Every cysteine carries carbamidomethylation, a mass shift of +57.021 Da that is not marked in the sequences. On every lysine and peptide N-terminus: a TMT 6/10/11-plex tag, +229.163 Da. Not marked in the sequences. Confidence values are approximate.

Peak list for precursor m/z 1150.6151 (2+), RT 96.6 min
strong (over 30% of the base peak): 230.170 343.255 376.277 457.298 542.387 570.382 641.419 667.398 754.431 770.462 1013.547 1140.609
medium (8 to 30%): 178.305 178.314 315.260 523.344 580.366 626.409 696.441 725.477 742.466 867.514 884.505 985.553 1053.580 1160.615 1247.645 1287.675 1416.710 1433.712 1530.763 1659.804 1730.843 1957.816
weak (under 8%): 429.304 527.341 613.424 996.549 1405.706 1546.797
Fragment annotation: 376.277 = y1+ +K; 523.344 = y2+ +F; 580.366 = y3+ +G; 667.398 = y4+ +S; 754.431 = y5+ +S; 867.514 = y6+ +I; 996.549 = y7+ +E; 1053.580 = y8+ +G; 1140.609 = y9+ +S; 1287.675 = y10+ +F; 1416.710 = y11+ +E; 1530.763 = y12+ +N; 1659.804 = y13+ +E; 1730.843 = y14+ +A; 343.255 = b1+ +L; 457.298 = b2+ +N; 570.382 = b3+ +L; 641.419 = b4+ +A; 770.462 = b5+ +E; 884.505 = b6+ +N; 1013.547 = b7+ +E; 1160.615 = b8+ +F; 1247.645 = b9+ +S; 1433.712 = b11+ +GE; 1546.797 = b12+ +I; 315.260 = a1+; 429.304 = a2+; 542.387 = a3+; 613.424 = a4+; 742.466 = a5+; 985.553 = a7+; 230.170 = intact tag
Possible identities:
1) LNLAENEFSGEISSGFK, probability 99%
PTMs: only the fixed ones | Elemental formula: C97[13C]8H164N22[15N]2O33 | Theoretical neutral mass: 2299.2102 Da | Intensity explained: 89% | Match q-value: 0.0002

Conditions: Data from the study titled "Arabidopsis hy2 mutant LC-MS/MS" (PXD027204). The sample was prepared from Arabidopsis thaliana. Experimental condition: strain: Col-4; material: seedlings; genotype: wild type; medium: half-strength Murashige and Skoog, 1% sucrose, agar; fraction: 5. Protein digestion was performed with trypsin. The spectra come from Orbitrap Fusion Lumos, and fragmentation was by HCD.